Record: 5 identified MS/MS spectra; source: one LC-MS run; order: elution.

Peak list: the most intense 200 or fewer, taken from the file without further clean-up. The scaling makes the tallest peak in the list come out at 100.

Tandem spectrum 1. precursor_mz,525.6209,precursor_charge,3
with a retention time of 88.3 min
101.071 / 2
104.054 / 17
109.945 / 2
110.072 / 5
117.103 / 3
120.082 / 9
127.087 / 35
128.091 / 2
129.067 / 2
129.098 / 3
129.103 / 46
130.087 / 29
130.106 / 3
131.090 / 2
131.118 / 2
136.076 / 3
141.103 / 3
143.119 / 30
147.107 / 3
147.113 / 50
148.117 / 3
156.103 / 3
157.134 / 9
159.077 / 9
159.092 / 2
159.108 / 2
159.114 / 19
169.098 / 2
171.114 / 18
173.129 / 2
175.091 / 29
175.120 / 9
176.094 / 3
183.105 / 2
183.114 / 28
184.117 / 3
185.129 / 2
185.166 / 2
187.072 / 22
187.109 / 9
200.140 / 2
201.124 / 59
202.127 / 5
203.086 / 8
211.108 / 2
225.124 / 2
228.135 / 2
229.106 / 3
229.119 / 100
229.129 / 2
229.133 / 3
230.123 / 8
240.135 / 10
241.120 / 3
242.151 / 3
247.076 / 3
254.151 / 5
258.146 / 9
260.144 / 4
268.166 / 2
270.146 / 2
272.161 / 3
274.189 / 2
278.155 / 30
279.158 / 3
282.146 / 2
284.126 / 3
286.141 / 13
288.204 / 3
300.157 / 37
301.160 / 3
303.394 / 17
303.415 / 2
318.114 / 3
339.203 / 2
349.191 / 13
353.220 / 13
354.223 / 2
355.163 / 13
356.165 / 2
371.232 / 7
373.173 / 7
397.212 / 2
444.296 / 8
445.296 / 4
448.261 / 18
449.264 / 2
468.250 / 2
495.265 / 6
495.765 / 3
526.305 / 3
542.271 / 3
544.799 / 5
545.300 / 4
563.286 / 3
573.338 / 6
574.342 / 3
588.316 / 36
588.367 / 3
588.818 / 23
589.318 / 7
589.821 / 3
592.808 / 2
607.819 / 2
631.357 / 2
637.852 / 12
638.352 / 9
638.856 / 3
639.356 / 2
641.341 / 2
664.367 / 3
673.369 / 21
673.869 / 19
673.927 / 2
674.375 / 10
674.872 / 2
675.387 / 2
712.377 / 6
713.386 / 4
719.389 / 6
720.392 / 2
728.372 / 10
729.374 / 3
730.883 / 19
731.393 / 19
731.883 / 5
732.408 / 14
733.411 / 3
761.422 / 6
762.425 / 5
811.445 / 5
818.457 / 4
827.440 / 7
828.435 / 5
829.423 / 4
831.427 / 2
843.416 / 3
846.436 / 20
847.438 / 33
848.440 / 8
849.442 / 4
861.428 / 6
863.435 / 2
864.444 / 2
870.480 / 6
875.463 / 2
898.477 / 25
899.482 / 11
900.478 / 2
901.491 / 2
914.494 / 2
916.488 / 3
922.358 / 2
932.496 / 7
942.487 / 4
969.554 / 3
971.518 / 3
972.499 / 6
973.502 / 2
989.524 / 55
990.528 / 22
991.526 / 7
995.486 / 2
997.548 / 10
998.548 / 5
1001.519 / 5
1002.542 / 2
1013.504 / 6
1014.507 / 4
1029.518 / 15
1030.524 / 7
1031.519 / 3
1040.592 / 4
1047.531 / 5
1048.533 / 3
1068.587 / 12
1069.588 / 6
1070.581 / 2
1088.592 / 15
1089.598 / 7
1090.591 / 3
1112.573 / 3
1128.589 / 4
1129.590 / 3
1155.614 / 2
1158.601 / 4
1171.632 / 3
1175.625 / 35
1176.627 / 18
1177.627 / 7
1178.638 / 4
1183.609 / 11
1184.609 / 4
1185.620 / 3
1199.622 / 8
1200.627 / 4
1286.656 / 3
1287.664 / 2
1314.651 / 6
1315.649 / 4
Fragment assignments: y1 +K (147.11), y2 +M (278.16), y3 +A (349.19), y4 +V (448.26), y5 +D (563.29), y5^2+ (282.15), y6 +R (719.39), y7 +V (818.46), y8 +N (932.50), y9 +G (989.52), y9^2+ (495.27), y10 +V (1088.59), y10^2+ (544.80), y11 +S (1175.63), y11^2+ (588.32), y12^2+ +V (637.85), y13^2+ +A (673.37), y14^2+ +D (730.88), b2 +ID (229.12), b3 +A (300.16), y1-H2O (129.10), y1-NH3 (130.09), y2-H2O (260.14), y8-H2O (914.49), y9-H2O (971.52), y9-NH3 (972.50), y11-NH3 (1158.60), y13-H2O^2+ (664.37), b2-H2O (211.11), b5-H2O (468.25), a2 (201.12), a3 (272.16), int AV-CO (143.12), int DA-CO (159.08), int VS-CO (159.11), int VS-H2O (169.10), int AV (171.11), int AM-CO (175.09), int DA (187.07), int VS (187.11), int AM (203.09), int AVS-H2O (240.14), int AVS (258.15), int DAV (286.14), int DAVS (373.17), immonium M (104.05), y1-H2O M+1 (130.11), y1-NH3 M+1 (131.09), y1 M+1 (148.12), int AM-CO M+1 (176.09), a2 M+1 (202.13), b2 M+1 (230.12), y2 M+1 (279.16), b3 M+1 (301.16), y4 M+1 (449.26), y9^2+ M+1 (495.77), y10^2+ M+1 (545.30), y11^2+ M+1 (588.82), y11^2+ M+2 (589.32), y11^2+ M+3 (589.82), y12^2+ M+1 (638.35), y12^2+ M+2 (638.86), y12^2+ M+3 (639.36), y13^2+ M+1 (673.87), y13^2+ M+2 (674.38), y13^2+ M+3 (674.87), y6 M+1 (720.39), y9-NH3 M+1 (973.50), y9 M+1 (990.53), y9 M+2 (991.53), y10 M+1 (1089.60), y11 M+1 (1176.63), y11 M+2 (1177.63), y11 M+3 (1178.64)
Peptide: IDAVSVGNVRDVAMK selected as M+1 (very strong)
Elemental formula: C66H116N20O22S; Explained intensity: 60%; Backbone bonds with an ion: 14 of 14; Protein's organism: Drosophila melanogaster

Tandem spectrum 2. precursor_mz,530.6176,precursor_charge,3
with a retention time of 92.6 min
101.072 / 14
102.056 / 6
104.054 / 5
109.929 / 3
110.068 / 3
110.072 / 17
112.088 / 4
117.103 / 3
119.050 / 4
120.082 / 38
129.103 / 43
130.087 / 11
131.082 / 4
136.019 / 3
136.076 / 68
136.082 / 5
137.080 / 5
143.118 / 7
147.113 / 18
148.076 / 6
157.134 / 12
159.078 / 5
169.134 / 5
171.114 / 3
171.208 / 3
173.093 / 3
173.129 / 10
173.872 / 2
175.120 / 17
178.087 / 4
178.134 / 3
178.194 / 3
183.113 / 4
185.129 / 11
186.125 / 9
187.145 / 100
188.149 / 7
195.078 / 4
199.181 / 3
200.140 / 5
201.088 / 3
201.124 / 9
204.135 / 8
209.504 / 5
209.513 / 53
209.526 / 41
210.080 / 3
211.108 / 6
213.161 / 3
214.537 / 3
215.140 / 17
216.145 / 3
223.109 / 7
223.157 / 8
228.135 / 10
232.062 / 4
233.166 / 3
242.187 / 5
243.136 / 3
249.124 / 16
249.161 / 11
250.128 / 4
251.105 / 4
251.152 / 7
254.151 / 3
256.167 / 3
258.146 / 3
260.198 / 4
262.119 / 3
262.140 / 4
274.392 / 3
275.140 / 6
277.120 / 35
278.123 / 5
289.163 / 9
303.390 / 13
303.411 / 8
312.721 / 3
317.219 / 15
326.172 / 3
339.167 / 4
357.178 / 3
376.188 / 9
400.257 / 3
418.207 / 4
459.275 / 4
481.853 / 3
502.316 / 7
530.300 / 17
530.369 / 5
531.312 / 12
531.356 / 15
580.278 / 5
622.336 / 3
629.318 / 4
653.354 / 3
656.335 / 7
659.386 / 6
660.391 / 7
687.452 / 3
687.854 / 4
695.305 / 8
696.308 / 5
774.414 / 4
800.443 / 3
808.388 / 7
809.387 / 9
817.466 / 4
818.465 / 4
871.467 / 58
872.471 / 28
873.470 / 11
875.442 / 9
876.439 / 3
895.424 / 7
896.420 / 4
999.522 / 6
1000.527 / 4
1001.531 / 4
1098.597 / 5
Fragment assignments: y1 +R (175.12), y2 +N (289.16), y3 +E (418.21), y5 +LK (659.39), y6 +D (774.41), y7 +P (871.47), y8 +Q (999.52), y9 +V (1098.60), y11^2+ +FE (687.85), b2 +TL (215.14), a2 (187.15), int PDL (326.17), int EVQ-H2O (339.17), int EVQ (357.18), int FEV (376.19), immonium Q (101.07), immonium E (102.06), immonium R-NH3 (112.09), immonium F (120.08), a2 M+1 (188.15), b2 M+1 (216.15), y5 M+1 (660.39), y7 M+1 (872.47), y7 M+2 (873.47), y8 M+1 (1000.53), y8 M+2 (1001.53)
Peptide: TLFEVQPDLKENR selected as M+1 (very strong)
Elemental formula: C70H113N19O23; Explained intensity: 33%; Backbone bonds with an ion: 9 of 12; Protein's organism: Drosophila melanogaster

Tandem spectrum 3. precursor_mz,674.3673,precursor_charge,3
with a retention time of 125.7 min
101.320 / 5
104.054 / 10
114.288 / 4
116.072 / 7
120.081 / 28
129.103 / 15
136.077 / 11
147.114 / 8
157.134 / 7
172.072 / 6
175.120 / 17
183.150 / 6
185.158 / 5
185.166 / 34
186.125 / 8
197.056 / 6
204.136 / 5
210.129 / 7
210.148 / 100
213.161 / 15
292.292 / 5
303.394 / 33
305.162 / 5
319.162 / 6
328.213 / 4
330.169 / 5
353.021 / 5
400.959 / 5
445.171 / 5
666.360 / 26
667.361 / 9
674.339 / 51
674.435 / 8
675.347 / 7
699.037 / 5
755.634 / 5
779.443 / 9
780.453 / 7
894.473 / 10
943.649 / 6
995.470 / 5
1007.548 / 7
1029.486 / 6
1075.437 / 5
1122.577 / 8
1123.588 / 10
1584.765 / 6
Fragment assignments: y1 +R (175.12), y6 (666.36), y7 +L (779.44), y8 +D (894.47), y9 +L (1007.55), y10 +D (1122.58), b2 +LV (213.16), y2-NH3 (305.16), a2 (185.17), int SNNE (445.17), immonium F (120.08), y6 M+1 (667.36), y7 M+1 (780.45), y10 M+1 (1123.59)
Peptide: LVSNNEKLDLDLGSSLFR selected as M+1 (strong)
Elemental formula: C88H146N24O30; Explained intensity: 34%; Backbone bonds with an ion: 7 of 17

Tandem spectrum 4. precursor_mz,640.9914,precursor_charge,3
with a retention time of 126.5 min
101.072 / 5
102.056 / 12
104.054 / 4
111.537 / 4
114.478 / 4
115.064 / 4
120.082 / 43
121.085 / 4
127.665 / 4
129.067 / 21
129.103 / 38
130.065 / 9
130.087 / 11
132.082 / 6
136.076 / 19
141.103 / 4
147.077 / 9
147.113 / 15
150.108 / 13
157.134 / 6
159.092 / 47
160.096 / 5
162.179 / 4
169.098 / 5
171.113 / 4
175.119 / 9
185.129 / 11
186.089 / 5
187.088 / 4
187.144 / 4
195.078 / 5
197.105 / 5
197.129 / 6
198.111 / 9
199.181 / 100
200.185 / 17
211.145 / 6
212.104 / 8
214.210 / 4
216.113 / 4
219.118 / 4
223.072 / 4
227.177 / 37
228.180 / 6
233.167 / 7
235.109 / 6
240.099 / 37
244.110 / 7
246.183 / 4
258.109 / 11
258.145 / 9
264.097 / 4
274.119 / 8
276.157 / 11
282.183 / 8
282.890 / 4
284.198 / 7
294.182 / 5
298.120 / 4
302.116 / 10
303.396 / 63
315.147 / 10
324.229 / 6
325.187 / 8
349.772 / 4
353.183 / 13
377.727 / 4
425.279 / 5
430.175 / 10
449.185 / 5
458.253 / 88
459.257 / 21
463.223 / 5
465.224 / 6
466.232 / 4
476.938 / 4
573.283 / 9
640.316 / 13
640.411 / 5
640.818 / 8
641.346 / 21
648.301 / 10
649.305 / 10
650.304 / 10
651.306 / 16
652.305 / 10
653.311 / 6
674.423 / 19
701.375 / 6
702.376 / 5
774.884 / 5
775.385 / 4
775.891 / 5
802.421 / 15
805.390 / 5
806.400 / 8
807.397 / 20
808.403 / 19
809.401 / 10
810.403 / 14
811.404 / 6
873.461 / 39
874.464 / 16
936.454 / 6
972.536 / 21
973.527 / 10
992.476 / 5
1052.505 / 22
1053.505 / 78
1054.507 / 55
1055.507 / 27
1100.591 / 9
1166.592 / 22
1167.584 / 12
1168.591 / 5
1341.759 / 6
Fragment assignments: y1 +R (175.12), y3 +PW (458.25), y4 +D (573.28), y5 +K (701.38), y6 +T (802.42), y7 +A (873.46), y8 +V (972.54), y9 +Q (1100.59), y12^2+ +FDW (774.88), b2 +EQ (258.11), b2-H2O (240.10), b3-H2O (353.18), a1 (102.06), int DWQ (430.18), int FDW (449.19), immonium Q (101.07), immonium F (120.08), immonium W (159.09), immonium F M+1 (121.09), immonium W M+1 (160.10), y3 M+1 (459.26), y5 M+1 (702.38), y12^2+ M+1 (775.39), y12^2+ M+2 (775.89), y7 M+1 (874.46)
Peptide: EQLFDWQVATKDPWR selected as M+2 (very strong)
Elemental formula: C89H127N23O25; Explained intensity: 29%; Backbone bonds with an ion: 10 of 14; Protein's organism: Drosophila melanogaster

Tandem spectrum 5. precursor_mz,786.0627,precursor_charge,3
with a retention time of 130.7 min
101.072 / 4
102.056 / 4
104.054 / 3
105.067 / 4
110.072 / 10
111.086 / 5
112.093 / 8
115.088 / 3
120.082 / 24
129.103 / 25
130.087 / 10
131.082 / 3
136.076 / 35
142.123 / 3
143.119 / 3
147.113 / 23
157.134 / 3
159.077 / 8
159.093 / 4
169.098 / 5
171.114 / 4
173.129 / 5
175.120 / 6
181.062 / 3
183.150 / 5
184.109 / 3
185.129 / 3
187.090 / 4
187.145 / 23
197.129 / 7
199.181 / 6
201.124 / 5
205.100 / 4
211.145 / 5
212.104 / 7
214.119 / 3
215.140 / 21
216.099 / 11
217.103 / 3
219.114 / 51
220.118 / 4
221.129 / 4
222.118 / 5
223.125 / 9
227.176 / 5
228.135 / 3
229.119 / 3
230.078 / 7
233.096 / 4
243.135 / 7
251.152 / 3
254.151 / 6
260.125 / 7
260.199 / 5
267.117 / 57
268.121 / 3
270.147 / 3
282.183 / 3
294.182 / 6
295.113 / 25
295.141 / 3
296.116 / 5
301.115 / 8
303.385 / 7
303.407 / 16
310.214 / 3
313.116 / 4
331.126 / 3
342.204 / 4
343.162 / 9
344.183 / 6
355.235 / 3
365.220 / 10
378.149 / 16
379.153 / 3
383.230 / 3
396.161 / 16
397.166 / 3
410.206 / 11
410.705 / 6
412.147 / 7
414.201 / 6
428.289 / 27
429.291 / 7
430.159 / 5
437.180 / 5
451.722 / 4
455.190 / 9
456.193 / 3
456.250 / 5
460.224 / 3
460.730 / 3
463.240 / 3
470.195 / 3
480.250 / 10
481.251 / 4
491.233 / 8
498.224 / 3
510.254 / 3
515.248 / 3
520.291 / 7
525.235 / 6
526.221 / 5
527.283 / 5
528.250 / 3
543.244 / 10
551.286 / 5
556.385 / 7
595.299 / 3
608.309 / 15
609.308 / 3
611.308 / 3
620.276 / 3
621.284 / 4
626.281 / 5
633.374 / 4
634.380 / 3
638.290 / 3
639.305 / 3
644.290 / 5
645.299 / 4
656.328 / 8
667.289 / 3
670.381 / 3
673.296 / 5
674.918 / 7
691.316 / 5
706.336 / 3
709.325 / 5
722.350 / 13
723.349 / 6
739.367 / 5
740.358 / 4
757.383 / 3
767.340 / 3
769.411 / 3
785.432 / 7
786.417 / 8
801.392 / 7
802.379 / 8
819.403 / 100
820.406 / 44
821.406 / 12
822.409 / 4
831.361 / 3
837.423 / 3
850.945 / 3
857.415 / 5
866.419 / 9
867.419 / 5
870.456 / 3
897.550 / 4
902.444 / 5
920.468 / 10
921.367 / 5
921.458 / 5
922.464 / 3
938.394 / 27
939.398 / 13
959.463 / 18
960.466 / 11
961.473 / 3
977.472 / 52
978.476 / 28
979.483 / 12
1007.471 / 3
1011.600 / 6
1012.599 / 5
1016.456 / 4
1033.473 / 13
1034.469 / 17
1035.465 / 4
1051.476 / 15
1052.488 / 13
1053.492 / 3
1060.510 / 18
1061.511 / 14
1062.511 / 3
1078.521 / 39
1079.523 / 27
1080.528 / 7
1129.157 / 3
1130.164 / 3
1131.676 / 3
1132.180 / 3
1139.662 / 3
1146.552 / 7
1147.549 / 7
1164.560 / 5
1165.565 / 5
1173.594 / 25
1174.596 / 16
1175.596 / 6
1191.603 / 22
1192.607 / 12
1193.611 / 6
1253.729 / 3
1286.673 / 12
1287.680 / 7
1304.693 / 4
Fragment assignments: y1 +K (147.11), y2 +F (294.18), y3 +A (365.22), y4 +D (480.25), y5 +A (551.29), y6 +G (608.31), y7 +N (722.35), y8 +P (819.40), y8^2+ (410.21), y10 +GT (977.47), y11 +T (1078.52), y12 +L (1191.60), y13 +I (1304.69), b2 +YM (295.11), b3 +T (396.16), b5 +LE (638.29), b6 +A (709.33), b8 +ND (938.39), b9 +L (1051.48), b10 +I (1164.56), y1-H2O (129.10), y1-NH3 (130.09), y8-H2O (801.39), y8-NH3 (802.38), y9-H2O (902.44), y9-H2O^2+ (451.72), y10-H2O (959.46), y11-H2O (1060.51), y12-H2O (1173.59), y13-H2O (1286.67), b3-H2O (378.15), b4-H2O (491.23), b5-H2O (620.28), b6-H2O (691.32), b8-NH3 (921.37), b9-H2O (1033.47), b10-H2O (1146.55), b10-NH3 (1147.55), a2 (267.12), int TG-CO (131.08), int TG (159.08), int PN-CO (184.11), int TL-CO (187.15), int TL-H2O (197.13), int LI-CO (199.18), int DL-CO (201.12), int MT-CO (205.10), int PN (212.10), int TL (215.14), int AF (219.11), int LI (227.18), int DL (229.12), int ND (230.08), int MT (233.10), int LE (243.14), int TGT (260.13), int AND (301.12), int DLI (342.20), int NDL (343.16), int TLE (344.18), int ANDL (414.20), int EAND (430.16), int PNGAD (455.19), int NDLI (456.25), immonium E (102.06), immonium M (104.05), immonium F (120.08), immonium Y (136.08), int AF M+1 (220.12), a2 M+1 (268.12), b2 M+1 (296.12), b3-H2O M+1 (379.15), b3 M+1 (397.17), y8^2+ M+1 (410.71), int PNGAD M+1 (456.19), y4 M+1 (481.25), y6 M+1 (609.31), b5-H2O M+1 (621.28), y7 M+1 (723.35), y8 M+1 (820.41), y8 M+2 (821.41), y8 M+3 (822.41), b8 M+1 (939.40), y10-H2O M+1 (960.47), y10-H2O M+2 (961.47), y10 M+1 (978.48), y10 M+2 (979.48), b9-H2O M+1 (1034.47), b9-H2O M+2 (1035.47), b9 M+1 (1052.49), b9 M+2 (1053.49), y11-H2O M+1 (1061.51), y11-H2O M+2 (1062.51), y11 M+1 (1079.52), y11 M+2 (1080.53), b10 M+1 (1165.57), y12-H2O M+1 (1174.60), y12-H2O M+2 (1175.60), y12 M+1 (1192.61), y12 M+2 (1193.61), y13-H2O M+1 (1287.68)
Peptide: YMTLEANDLILTGTPNGADAFK selected as M+1 (very strong)
Elemental formula: C104H163N25O35S; Explained intensity: 72%; Backbone bonds with an ion: 17 of 21

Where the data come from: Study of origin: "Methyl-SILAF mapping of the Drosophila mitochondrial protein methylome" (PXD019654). Sample from Drosophila melanogaster. Protease for the digest: trypsin. Fragmentation used: HCD.